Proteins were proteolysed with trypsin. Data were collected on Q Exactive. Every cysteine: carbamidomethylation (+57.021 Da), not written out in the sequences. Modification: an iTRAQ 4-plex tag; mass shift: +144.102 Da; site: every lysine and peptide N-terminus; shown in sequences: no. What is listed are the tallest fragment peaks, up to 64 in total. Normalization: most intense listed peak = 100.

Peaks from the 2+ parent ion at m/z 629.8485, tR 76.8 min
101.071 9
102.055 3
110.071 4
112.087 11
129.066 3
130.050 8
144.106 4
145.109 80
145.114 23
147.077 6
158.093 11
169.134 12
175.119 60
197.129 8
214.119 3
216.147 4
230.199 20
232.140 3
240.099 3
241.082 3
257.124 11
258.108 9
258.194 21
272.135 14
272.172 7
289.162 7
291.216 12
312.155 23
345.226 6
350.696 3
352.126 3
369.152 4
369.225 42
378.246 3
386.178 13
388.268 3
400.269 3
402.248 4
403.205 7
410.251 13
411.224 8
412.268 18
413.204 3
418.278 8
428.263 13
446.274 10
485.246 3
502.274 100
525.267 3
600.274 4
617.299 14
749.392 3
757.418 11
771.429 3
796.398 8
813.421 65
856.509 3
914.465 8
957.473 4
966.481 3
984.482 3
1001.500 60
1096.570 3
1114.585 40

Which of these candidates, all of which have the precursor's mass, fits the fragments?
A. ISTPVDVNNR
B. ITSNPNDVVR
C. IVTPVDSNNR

A, which is ISTPVDVNNR. Looking at matched b and y ions, we get 12 for A, 5 for B and 5 for C.

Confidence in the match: 0.99
What each peak is:
- 112.087: immonium R-NH3
- 145.109: cleaved tag
- 158.093: y1-NH3
- 169.134: internal-PV-CO
- 175.119: y1
- 197.129: internal-PV
- 214.119: internal-VN
- 230.199: a1
- 258.194: b1
- 272.135: y2-NH3
- 289.162: y2
- 312.155: internal-PVD
- 345.226: b2
- 386.178: y3-NH3
- 403.205: y3
- 411.224: internal-PVDV
- 413.204: internal-TPVD
- 418.278: a3
- 428.263: b3-H2O
- 446.274: b3
- 485.246: y4-NH3
- 502.274: y4
- 525.267: internal-PVDVN
- 600.274: y5-NH3
- 617.299: y5
- 757.418: b6
- 796.398: y7-NH3
- 813.421: y7
- 914.465: y8
- 984.482: y9-NH3
- 1001.500: y9